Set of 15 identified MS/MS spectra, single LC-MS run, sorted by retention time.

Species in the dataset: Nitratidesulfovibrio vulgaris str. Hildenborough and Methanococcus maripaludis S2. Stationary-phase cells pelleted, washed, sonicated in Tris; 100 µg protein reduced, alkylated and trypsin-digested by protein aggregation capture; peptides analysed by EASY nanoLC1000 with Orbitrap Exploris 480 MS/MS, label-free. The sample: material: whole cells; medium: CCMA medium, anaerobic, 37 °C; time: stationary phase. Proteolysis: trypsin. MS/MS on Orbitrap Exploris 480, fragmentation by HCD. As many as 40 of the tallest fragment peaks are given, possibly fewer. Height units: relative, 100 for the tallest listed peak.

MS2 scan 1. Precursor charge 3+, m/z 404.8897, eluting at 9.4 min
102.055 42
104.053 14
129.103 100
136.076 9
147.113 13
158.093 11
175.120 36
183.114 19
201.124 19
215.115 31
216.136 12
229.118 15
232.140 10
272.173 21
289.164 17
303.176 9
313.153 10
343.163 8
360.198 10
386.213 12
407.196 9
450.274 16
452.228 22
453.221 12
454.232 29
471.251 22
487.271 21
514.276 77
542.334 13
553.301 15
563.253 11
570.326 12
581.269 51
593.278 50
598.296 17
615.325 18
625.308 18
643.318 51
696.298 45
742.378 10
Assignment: QKPLMQTNPR (firm, 99%)
Source protein: Flagellar synthesis regulator FleN, putative (DVU_1863, Q72AX7)
Labelled peaks: 175.120 is y1 | 272.173 is y2 | 386.213 is y3 | 487.271 is y4 | 615.325 is y5 | 471.251 is b8^2+ | 158.093 is y1-17 | 598.296 is y5-17 | 450.274 is b4-17 | 104.053 is imm(M)

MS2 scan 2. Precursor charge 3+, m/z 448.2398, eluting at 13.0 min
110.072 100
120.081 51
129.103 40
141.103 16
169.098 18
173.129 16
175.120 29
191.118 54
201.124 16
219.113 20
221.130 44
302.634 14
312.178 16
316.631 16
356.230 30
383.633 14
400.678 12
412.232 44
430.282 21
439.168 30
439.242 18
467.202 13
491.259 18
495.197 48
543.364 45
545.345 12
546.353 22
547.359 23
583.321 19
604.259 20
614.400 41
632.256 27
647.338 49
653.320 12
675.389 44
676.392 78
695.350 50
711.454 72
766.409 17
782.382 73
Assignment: HNDGAHPALAALR (firm, 99%)
Source protein: HDIG domain protein (DVU_3021, Q726T5)
Labelled peaks: 175.120 is y1 | 430.282 is y4 | 543.364 is y5 | 614.400 is y6 | 711.454 is y7 | 356.230 is y7^2+ | 495.197 is b5 | 632.256 is b6 | 316.631 is b6^2+ | 400.678 is b8^2+ | 467.202 is a5 | 604.259 is a6 | 110.072 is imm(H)

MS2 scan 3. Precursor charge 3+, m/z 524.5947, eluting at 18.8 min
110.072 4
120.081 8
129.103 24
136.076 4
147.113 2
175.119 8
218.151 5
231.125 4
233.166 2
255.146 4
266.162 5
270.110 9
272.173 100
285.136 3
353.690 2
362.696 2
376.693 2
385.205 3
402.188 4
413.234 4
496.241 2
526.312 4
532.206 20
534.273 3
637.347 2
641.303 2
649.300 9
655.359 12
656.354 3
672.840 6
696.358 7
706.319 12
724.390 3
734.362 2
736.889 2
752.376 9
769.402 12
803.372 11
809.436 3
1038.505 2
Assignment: KHFIENPGDFDPR (firm, 99%)
Source protein: fructose-bisphosphate aldolase (fba, Q72A54)
Labelled peaks: 175.119 is y1 | 272.173 is y2 | 534.273 is y4 | 649.300 is y5 | 706.319 is y6 | 803.372 is y7 | 402.188 is y7^2+ | 266.162 is b2 | 413.234 is b3 | 526.312 is b4 | 655.359 is b5 | 769.402 is b6 | 385.205 is b6^2+ | 1038.505 is b9 | 255.146 is y2-17 | 637.347 is b5-18 | 752.376 is b6-17 | 376.693 is b6-17^2+ | 270.110 is PGD internal | 285.136 is HF internal | 532.206 is PGDFD internal | 110.072 is imm(H) | 120.081 is imm(F)

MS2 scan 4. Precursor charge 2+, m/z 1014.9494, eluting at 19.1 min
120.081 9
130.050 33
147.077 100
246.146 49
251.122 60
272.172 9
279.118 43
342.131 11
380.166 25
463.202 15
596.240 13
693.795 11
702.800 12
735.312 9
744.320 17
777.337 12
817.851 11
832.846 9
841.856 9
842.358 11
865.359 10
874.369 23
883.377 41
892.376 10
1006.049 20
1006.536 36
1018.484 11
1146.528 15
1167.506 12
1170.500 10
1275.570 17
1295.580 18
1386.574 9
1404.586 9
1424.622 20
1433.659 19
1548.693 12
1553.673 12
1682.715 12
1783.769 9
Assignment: MFTTDGTEQRGAEEETVQ (firm, 99%)
Source protein: Uncharacterized protein (DVU_2549, Q728Q4)
Labelled peaks: 147.077 is y1 | 246.146 is y2 | 1018.484 is y9 | 1146.528 is y10 | 1275.570 is y11 | 1433.659 is y13 | 1548.693 is y14 | 279.118 is b2 | 380.166 is b3 | 596.240 is b5 | 1167.506 is b10 | 1295.580 is b12 | 1424.622 is b13 | 1553.673 is b14 | 777.337 is b14^2+ | 1682.715 is b15 | 841.856 is b15^2+ | 1783.769 is b16 | 892.376 is b16^2+ | 130.050 is y1-17 | 463.202 is b4-18 | 865.359 is b8-18 | 832.846 is b15-18^2+ | 883.377 is b16-18^2+ | 251.122 is a2 | 120.081 is imm(F) | 842.358 is b15^2+ 13C

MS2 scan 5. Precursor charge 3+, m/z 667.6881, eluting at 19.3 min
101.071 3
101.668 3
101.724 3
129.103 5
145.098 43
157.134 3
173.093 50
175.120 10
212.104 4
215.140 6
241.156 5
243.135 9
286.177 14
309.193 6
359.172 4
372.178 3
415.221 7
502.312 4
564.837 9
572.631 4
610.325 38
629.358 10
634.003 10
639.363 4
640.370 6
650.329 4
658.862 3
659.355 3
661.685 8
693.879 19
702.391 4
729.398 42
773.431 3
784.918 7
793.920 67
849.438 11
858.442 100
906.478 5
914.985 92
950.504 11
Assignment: TALEEAEEARKAAEQAKR (firm, 99%)
Source protein: Methyl-accepting chemotaxis protein (DVU_1857, Q72AY3)
Labelled peaks: 175.120 is y1 | 502.312 is y4 | 702.391 is y6 | 773.431 is y7 | 564.837 is y10^2+ | 629.358 is y11^2+ | 693.879 is y12^2+ | 729.398 is y13^2+ | 793.920 is y14^2+ | 858.442 is y15^2+ | 572.631 is y15^3+ | 914.985 is y16^2+ | 610.325 is y16^3+ | 950.504 is y17^2+ | 634.003 is y17^3+ | 173.093 is b2 | 286.177 is b3 | 415.221 is b4 | 650.329 is b12^2+ | 784.918 is y14-18^2+ | 849.438 is y15-18^2+ | 906.478 is y16-17^2+ | 145.098 is a2 | 661.685 is parent-18^3+ | 215.140 is LE-28 internal | 243.135 is LE internal | 372.178 is LEE internal | 101.071 is imm(Q)

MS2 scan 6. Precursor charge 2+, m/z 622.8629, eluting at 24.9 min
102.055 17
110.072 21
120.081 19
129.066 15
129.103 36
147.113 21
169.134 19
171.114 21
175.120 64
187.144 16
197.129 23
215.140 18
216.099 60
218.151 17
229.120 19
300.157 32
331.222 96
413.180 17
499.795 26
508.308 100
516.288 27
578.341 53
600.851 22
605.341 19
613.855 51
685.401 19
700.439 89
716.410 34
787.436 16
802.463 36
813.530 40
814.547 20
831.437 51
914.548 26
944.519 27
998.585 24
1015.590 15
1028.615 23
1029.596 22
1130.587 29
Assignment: AGTPVFLIDRR (good, 90%)
Source protein: Peptidase, U32 family (DVU_3314, Q725W1)
Labelled peaks: 175.120 is y1 | 331.222 is y2 | 508.308 is y8^2+ | 129.066 is b2 | 802.463 is y6-17 | 998.585 is y8-17 | 499.795 is y8-17^2+ | 578.341 is y10-18^2+ | 613.855 is parent-18^2+ | 120.081 is imm(F)

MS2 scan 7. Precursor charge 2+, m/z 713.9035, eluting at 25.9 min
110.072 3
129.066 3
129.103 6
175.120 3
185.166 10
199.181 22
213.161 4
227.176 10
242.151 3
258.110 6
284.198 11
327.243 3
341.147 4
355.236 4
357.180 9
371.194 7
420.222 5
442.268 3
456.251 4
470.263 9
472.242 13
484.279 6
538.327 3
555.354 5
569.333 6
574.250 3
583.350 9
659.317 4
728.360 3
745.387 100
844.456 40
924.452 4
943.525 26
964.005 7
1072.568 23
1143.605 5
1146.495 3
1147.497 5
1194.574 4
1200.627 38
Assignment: LLGAEVVPVESGTR (firm, 99%)
Source protein: Tryptophan synthase beta chain (trpB-2, Q72EU8)
Labelled peaks: 175.120 is y1 | 420.222 is y4 | 745.387 is y7 | 844.456 is y8 | 943.525 is y9 | 1072.568 is y10 | 1143.605 is y11 | 1200.627 is y12 | 227.176 is b2 | 284.198 is b3 | 355.236 is b4 | 484.279 is b5 | 583.350 is b6 | 728.360 is y7-17 | 199.181 is a2 | 327.243 is a4 | 555.354 is a6 | 129.066 is GA internal | 242.151 is LGA internal | 258.110 is GAE internal | 357.180 is GAEV internal | 371.194 is LGAE internal

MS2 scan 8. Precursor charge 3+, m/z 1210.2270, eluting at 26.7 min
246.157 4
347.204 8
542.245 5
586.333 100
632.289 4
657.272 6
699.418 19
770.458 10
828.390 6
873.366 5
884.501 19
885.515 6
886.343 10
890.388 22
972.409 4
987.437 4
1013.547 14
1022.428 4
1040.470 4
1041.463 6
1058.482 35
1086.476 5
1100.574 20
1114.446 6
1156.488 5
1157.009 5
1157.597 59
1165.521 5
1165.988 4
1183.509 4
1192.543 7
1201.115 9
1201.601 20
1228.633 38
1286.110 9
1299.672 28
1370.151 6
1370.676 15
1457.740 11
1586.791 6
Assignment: TEGKTDSGNPAPDTEVDNDVESAAAGSENALPAATAR (firm, 99%)
Source protein: HDIG domain protein (DVU_1882, Q72AV8)
Labelled peaks: 246.157 is y2 | 347.204 is y3 | 586.333 is y6 | 699.418 is y7 | 770.458 is y8 | 884.501 is y9 | 1013.547 is y10 | 1100.574 is y11 | 1157.597 is y12 | 1228.633 is y13 | 1299.672 is y14 | 1457.740 is y16 | 1586.791 is y17 | 1286.110 is y26^2+ | 1370.151 is y28^2+ | 632.289 is b6 | 890.388 is b9 | 987.437 is b10 | 1058.482 is b11 | 972.409 is b19^2+ | 1086.476 is b21^2+ | 1165.521 is b23^2+ | 873.366 is b9-17 | 1040.470 is b11-18 | 1041.463 is b11-17 | 1156.488 is b23-18^2+ | 542.245 is PDTEV internal | 657.272 is PDTEVD internal

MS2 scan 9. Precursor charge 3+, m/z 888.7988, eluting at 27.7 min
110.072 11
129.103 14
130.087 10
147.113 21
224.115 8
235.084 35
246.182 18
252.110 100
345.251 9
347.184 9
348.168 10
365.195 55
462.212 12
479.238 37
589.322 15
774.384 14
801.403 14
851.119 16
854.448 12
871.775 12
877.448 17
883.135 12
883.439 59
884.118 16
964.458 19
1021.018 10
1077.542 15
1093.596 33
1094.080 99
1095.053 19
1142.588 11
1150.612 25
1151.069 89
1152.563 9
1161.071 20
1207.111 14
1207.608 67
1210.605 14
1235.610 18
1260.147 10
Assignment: NHLNPNYELEKLREIPDEDVVK (good, 90%)
Source protein: Methyl-coenzyme M reductase subunit gamma (mcrG, Q6LWZ6)
Labelled peaks: 147.113 is y1 | 246.182 is y2 | 345.251 is y3 | 589.322 is y5 | 801.403 is y7 | 252.110 is b2 | 365.195 is b3 | 479.238 is b4 | 129.103 is y1-18 | 130.087 is y1-17 | 235.084 is b2-17 | 347.184 is b3-18 | 348.168 is b3-17 | 462.212 is b4-17 | 224.115 is a2 | 110.072 is imm(H)

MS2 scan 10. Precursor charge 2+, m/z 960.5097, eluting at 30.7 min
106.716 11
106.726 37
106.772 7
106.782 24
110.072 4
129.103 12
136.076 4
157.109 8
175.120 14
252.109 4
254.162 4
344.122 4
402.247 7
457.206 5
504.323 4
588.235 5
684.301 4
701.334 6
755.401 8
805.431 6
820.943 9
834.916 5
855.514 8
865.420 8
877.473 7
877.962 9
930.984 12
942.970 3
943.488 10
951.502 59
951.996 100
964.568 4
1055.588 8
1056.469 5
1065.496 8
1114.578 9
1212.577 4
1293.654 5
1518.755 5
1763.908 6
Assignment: RPLFLVEAEYNGENLR (good, 90%)
Source protein: 3-dehydroquinate synthase (aroB', Q6M1B0)
Labelled peaks: 175.120 is y1 | 402.247 is y3 | 865.420 is y7 | 1065.496 is y9 | 1763.908 is y15 | 254.162 is b2 | 855.514 is b7 | 1055.588 is b9 | 1518.755 is b13 | 157.109 is y1-18 | 951.502 is parent-18^2+ | 951.996 is parent-17^2+ | 136.076 is imm(Y)

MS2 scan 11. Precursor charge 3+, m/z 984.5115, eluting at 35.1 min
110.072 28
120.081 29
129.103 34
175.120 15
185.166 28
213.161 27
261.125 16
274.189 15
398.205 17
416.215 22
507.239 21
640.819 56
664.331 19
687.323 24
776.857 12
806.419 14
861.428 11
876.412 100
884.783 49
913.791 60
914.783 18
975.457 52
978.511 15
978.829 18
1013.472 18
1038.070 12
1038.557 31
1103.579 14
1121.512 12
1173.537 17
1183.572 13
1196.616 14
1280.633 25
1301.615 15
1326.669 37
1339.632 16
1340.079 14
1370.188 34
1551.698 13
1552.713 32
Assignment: LVSPYGEMPVRVETLPGLHPDAVMMGR (good, 90%)
Source protein: Molybdopterin oxidoreductase domain protein (DVU_1611, Q72BM4)
Labelled peaks: 175.120 is y1 | 664.331 is y6 | 876.412 is y8 | 1013.472 is y9 | 507.239 is y9^2+ | 1183.572 is y11 | 1280.633 is y12 | 640.819 is y12^2+ | 1103.579 is y20^2+ | 1196.616 is y22^2+ | 1326.669 is y24^2+ | 884.783 is y24^3+ | 1370.188 is y25^2+ | 913.791 is y25^3+ | 213.161 is b2 | 1038.557 is b19^2+ | 185.166 is a2 | 978.511 is parent-18^3+ | 978.829 is parent-17^3+ | 261.125 is PY internal | 110.072 is imm(H)

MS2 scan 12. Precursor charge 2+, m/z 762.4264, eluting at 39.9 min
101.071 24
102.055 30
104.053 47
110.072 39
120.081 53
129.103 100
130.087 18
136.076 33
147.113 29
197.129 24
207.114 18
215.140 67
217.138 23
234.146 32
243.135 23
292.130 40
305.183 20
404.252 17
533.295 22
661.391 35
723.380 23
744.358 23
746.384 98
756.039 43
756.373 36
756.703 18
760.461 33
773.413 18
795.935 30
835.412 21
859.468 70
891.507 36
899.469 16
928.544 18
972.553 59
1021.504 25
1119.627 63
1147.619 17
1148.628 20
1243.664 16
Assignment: AYGLFLLGQDATVR (good, 90%)
Source protein: Glycosyl transferase, group 2 family protein (DVU_3013, Q726U3)
Labelled peaks: 746.384 is y7 | 859.468 is y8 | 972.553 is y9 | 1119.627 is y10 | 292.130 is b3 | 207.114 is a2 | 101.071 is imm(Q) | 120.081 is imm(F) | 136.076 is imm(Y)

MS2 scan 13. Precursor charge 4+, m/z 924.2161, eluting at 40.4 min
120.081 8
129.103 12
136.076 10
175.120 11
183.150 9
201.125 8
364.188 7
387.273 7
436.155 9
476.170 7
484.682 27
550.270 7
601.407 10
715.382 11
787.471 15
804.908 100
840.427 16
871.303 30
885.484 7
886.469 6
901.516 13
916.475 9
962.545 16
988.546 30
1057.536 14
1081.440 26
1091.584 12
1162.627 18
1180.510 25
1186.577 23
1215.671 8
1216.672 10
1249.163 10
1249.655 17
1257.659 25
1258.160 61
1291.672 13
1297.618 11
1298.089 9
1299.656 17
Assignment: MHGSDNNDPIVPSGFFTNHAGGILGGISNGETIVLR (good, 90%)
Source protein: Chorismate synthase (aroC, Q72DN5)
Labelled peaks: 175.120 is y1 | 387.273 is y3 | 601.407 is y5 | 787.471 is y7 | 901.516 is y8 | 988.546 is y9 | 1215.671 is y12 | 1257.659 is y25^2+ | 871.303 is b8 | 436.155 is b8^2+ | 484.682 is b9^2+ | 1081.440 is b10 | 1180.510 is b11 | 476.170 is b9-17^2+ | 120.081 is imm(F) | 1216.672 is y12 13C | 1258.160 is y25^2+ 13C
Looks chimeric with: TVYWIEGDGIGPEVWK [z=2] - 201.125 is b2 | 364.188 is b3 | 550.270 is b4 | 715.382 is y6 | 885.484 is y8 | 1057.536 is y10 | 1186.577 is y11 | 1299.656 is y12

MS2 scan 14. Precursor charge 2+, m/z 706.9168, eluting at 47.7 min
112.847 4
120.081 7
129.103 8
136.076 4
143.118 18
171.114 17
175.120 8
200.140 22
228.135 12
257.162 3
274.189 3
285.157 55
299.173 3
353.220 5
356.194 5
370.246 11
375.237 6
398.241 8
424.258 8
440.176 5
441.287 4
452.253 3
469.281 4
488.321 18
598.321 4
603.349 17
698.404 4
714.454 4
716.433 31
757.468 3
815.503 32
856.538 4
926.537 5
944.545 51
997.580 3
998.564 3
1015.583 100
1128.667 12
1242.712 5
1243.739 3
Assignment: GLNIAEVLDLTVR (firm, 99%)
Source protein: UvrABC system protein A (uvrA, Q72AK5)
Labelled peaks: 175.120 is y1 | 274.189 is y2 | 375.237 is y3 | 488.321 is y4 | 603.349 is y5 | 716.433 is y6 | 815.503 is y7 | 944.545 is y8 | 1015.583 is y9 | 1128.667 is y10 | 1242.712 is y11 | 171.114 is b2 | 285.157 is b3 | 398.241 is b4 | 469.281 is b5 | 598.321 is b6 | 926.537 is y8-18 | 997.580 is y9-18 | 998.564 is y9-17 | 452.253 is b5-17 | 143.118 is a2 | 257.162 is a3 | 370.246 is a4 | 441.287 is a5 | 698.404 is parent-17^2+ | 200.140 is LN-28 internal | 228.135 is LN internal | 299.173 is NIA internal

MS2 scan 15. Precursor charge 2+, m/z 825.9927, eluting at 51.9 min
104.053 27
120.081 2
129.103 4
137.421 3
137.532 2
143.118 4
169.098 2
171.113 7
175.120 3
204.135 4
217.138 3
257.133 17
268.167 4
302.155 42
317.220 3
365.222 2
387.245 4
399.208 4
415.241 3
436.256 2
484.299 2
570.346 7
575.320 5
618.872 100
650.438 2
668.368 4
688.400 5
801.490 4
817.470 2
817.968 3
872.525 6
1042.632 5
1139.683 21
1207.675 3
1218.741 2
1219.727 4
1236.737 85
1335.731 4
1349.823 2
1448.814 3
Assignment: GLMLPPGLALIALSER (firm, 99%)
Source protein: Aminotransferase, class V (DVU_0494, Q72ES5)
Labelled peaks: 175.120 is y1 | 575.320 is y5 | 688.400 is y6 | 801.490 is y7 | 872.525 is y8 | 1042.632 is y10 | 1139.683 is y11 | 570.346 is y11^2+ | 1236.737 is y12 | 618.872 is y12^2+ | 1349.823 is y13 | 171.113 is b2 | 302.155 is b3 | 415.241 is b4 | 484.299 is y9-18^2+ | 143.118 is a2 | 387.245 is a4 | 817.470 is parent-17^2+ | 268.167 is PGL internal | 365.222 is LPPG internal | 436.256 is PPGLA internal | 104.053 is imm(M) | 817.968 is parent-17^2+ 13C